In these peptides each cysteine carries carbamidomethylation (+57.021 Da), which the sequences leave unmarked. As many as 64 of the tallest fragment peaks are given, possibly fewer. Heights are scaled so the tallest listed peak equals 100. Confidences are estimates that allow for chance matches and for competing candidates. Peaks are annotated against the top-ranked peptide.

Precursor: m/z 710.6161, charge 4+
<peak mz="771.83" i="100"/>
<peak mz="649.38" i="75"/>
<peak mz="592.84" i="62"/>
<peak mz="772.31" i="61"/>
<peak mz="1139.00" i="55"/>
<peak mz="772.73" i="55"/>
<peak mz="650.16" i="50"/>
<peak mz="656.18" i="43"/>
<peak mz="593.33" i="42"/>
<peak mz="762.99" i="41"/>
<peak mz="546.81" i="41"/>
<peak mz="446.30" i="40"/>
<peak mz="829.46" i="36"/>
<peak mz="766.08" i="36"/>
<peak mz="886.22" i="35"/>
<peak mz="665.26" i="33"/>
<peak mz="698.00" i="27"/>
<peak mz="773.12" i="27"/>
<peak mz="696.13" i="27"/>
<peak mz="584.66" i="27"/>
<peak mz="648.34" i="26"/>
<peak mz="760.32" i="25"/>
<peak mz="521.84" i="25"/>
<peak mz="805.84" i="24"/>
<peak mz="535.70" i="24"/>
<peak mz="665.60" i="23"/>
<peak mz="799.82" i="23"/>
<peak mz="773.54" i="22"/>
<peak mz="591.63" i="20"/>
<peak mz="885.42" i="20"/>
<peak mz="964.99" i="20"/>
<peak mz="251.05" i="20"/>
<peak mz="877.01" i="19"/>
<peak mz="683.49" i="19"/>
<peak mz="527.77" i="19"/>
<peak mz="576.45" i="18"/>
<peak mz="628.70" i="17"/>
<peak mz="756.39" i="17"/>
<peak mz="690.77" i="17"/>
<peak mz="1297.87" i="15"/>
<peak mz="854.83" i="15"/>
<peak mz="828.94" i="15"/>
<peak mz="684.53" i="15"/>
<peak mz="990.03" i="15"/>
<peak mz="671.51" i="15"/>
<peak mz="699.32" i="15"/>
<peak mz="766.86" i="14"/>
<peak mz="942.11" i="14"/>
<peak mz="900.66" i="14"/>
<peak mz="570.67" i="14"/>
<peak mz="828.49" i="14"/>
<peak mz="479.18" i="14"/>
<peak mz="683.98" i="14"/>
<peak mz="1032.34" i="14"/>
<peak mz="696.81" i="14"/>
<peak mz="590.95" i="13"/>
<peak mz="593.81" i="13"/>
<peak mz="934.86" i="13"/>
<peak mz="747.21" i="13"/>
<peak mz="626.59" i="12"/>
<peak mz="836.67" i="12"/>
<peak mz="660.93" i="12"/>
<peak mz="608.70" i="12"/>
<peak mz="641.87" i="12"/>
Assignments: [(446.30, "y4"), (665.26, "y13 2+"), (771.83, "y15 2+"), (885.42, "y17 2+"), (590.95, "y17 3+"), (942.11, "y18 2+"), (699.32, "b6"), (479.18, "b8 2+"), (535.70, "b9 2+"), (592.84, "b10 2+"), (1297.87, "b11"), (649.38, "b11 2+"), (756.39, "b13 2+"), (836.67, "b14 2+"), (990.03, "b17 2+"), (766.08, "b21 3+"), (828.49, "b7 or y16 2+")]
Best hit: M[+15.9949]LNKPVEELNIITCHLGN[+0.9840]GGSVSAIR
Confidence in the match: 40%
Other candidates: anything else (60%)
Precursor neutral mass: 2838.435 Da

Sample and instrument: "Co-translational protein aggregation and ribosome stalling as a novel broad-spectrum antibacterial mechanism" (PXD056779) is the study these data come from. The sample under study is from Escherichia coli. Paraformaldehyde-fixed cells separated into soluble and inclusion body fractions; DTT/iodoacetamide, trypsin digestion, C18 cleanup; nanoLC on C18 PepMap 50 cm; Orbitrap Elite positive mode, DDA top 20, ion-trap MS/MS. Sample details: material: cells. Digestion of the proteins employed trypsin. Acquisition instrument: LTQ Orbitrap Elite. Fragment tolerance: 0.5 m/z.